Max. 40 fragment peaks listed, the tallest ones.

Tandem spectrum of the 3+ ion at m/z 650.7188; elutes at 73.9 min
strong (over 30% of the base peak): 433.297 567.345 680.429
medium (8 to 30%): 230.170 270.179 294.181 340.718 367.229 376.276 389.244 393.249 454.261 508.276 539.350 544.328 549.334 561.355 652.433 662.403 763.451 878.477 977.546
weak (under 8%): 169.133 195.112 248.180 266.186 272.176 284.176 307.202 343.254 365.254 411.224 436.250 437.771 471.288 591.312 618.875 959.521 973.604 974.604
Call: (+229.16)-HSLLPPVVDTTQGK(+229.16)
Confidence: 0.99
Modifications: a TMT 6/10/11-plex tag on the N-terminus and a TMT 6/10/11-plex tag on K14
Formula: C82[13C]8H150N20[15N]2O25
Error: -0.3 ppm
Matched intensity: 89%
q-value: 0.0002
Source protein: Carboxylesterase 1C (Ces1c, P23953)
Protein's organism: Mus musculus
Cleavage: one end was not made by the enzyme
Stretches of unproven order: none
Peak identities: {"376.276": "y1", "433.297": "y2", "561.355": "y3", "662.403": "y4", "763.451": "y5", "878.477": "y6", "977.546": "y7", "367.229": "b1", "454.261": "b2", "567.345": "b3", "284.176": "b3++", "680.429": "b4", "340.718": "b4++", "389.244": "b5++", "437.771": "b6++", "973.604": "b7", "544.328": "y3-NH3", "436.250": "b2-H2O", "549.334": "b3-H2O", "539.350": "a3", "652.433": "a4", "195.112": "int PP", "294.181": "int PPV", "393.249": "int PPVV", "411.224": "int PVVD", "508.276": "int PPVVD", "230.170": "whole tag", "974.604": "b7 M+1"}

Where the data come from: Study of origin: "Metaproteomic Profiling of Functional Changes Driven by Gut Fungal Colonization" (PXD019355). Sample from Mus musculus. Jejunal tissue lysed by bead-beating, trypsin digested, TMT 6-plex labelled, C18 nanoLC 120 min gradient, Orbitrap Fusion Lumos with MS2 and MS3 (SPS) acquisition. The sample: material: jejunal tissue. Cleaved with trypsin. Note that the data were acquired on Orbitrap Fusion Lumos with HCD fragmentation.